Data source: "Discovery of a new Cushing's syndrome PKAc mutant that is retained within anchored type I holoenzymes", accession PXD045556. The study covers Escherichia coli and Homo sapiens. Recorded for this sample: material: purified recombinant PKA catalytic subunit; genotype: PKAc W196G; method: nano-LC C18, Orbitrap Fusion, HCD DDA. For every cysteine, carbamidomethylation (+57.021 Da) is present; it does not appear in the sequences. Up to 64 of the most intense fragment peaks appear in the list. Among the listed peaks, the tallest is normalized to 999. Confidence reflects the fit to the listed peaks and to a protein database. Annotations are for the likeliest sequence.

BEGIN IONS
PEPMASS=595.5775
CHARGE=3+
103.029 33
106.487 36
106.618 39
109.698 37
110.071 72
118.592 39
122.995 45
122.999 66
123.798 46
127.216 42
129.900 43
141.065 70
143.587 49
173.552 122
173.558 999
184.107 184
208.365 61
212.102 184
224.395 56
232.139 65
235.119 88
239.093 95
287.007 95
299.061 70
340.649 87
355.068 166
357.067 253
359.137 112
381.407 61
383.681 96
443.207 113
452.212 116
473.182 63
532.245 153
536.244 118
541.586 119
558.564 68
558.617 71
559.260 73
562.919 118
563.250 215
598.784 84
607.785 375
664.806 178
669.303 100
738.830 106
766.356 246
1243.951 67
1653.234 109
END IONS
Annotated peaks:
H immonium	110.07
b2-H3PO4	141.07
b3-H3PO4	212.10
y2	232.14
b4-H3PO4	359.14
y8^2+	383.68
y9-H2O^2+	443.21
y9^2+	452.21
b5-H3PO4	473.18
y6	532.25
y11^2+	559.26
precursor-H3PO4^3+	562.92
precursor-H3PO4^3+ 13C	563.25
y12-H2O^2+	598.78
y12^2+	607.79
y13^2+	664.81
y7	669.30
y8	766.36
Candidate sequences: {"GT[Phospho]AM[Oxidation]NPVDHPHGGGEGR": "firm"}
Precursor mass error: +0.5 ppm
Matched intensity: 41%
Bonds covered: 8 of 16
Order not fixed by the main ion series: G1-M4, V7-D8, G12-E15, G16-R17